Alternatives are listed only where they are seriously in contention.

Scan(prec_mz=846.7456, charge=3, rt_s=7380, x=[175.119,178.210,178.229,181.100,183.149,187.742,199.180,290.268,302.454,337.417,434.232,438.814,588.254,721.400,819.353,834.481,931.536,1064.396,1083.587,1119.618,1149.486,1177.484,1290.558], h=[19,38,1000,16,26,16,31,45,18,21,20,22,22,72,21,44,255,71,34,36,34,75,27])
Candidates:
#1 SSASEDKEDDLLESTPLSAFIQR 0.90
Elemental formula: C107H172N28O43
Precursor mass error: +0.7 ppm
Explained intensity: 32%
Cleavages seen: 8 of 22
Neutral mass: 2537.215 Da
Assignments:
| m/z | ion |
|---|---|
| 175.12 | y1 |
| 721.40 | y6 |
| 834.48 | y7 |
| 931.54 | y8 |
| 1119.62 | y10 |
| 1064.40 | b10 |
| 1177.48 | b11 |
| 1290.56 | b12 |
| 1149.49 | a11 |

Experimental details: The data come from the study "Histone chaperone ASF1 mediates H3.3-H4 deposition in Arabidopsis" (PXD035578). The analysed material came from Arabidopsis thaliana. Experimental condition: strain: Col-0; method: IP-MS, 140 min gradient, Orbitrap. The protein sample was treated with trypsin for digestion. The experiment used HCD for fragmentation.